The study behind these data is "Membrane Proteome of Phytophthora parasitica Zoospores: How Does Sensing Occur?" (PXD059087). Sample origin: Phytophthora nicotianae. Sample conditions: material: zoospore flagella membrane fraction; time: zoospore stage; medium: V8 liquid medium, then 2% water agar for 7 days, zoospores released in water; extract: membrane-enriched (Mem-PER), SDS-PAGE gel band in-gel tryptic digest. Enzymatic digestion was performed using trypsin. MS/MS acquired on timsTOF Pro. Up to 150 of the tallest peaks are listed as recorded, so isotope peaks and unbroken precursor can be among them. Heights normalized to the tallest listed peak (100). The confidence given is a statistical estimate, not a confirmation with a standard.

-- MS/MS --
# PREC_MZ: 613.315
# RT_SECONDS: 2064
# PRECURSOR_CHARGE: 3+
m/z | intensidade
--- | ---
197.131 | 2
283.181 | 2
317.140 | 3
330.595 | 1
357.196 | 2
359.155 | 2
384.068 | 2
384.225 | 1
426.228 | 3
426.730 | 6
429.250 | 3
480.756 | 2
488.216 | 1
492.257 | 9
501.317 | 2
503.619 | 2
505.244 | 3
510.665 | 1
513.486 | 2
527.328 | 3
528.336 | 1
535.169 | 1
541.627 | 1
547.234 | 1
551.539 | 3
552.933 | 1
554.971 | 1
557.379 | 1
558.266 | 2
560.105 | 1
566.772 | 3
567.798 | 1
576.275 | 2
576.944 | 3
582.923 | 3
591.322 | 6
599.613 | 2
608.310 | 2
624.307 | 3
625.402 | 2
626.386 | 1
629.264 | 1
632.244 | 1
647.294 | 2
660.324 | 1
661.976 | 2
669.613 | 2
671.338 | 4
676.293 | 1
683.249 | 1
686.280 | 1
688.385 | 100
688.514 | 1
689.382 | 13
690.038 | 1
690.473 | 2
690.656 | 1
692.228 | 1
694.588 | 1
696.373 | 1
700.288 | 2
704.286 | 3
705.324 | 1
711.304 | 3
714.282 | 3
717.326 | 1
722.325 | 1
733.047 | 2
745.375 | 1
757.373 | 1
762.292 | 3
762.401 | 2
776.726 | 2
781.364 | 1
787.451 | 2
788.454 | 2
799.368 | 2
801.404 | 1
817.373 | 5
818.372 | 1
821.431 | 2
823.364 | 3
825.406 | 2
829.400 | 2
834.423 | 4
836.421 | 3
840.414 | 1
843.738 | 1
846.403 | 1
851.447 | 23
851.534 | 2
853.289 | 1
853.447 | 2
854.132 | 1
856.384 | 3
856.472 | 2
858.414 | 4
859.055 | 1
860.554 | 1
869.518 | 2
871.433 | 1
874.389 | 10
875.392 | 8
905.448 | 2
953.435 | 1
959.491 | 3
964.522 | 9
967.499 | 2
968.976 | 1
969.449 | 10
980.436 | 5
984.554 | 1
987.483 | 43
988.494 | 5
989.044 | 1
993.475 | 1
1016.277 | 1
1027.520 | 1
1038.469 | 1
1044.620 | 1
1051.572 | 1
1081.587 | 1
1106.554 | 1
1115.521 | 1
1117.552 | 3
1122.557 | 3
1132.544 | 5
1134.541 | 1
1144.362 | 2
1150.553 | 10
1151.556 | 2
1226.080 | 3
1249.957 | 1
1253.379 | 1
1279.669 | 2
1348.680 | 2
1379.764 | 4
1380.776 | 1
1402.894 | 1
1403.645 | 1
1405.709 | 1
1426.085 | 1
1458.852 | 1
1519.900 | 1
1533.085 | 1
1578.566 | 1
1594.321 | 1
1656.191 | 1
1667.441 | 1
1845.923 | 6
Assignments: 492.26 [y4], 591.32 [y5], 688.39 [y6], 851.45 [y7], 426.23 [y7++], 964.52 [y8], 1279.67 [y10], 834.42 [y14++], 874.39 [b8], 987.48 [b9], 1150.55 [b10], 787.45 [y7-CH4SO], 825.41 [y14-H2O++], 856.38 [b8-H2O], 969.45 [b9-H2O], 1132.54 [b10-H2O], 846.40 [a8], 959.49 [a9], 1122.56 [a10], 197.13 [int(PV)], 689.38 [y6 isotope], 788.45 [y7-CH4SO isotope], 875.39 [b8 isotope], 988.49 [b9 isotope], 1151.56 [b10 isotope]
Rank 1: GLGTTEEWIYPVVM[Oxidation]AR
Confidence: good
Chemical formula: C83H128N20O25S
Explained intensity: 58%
Bonds covered: 7 of 15
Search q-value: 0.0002
Order taken from the database: G1-L2, G3-E6, E7-W8, V13-R16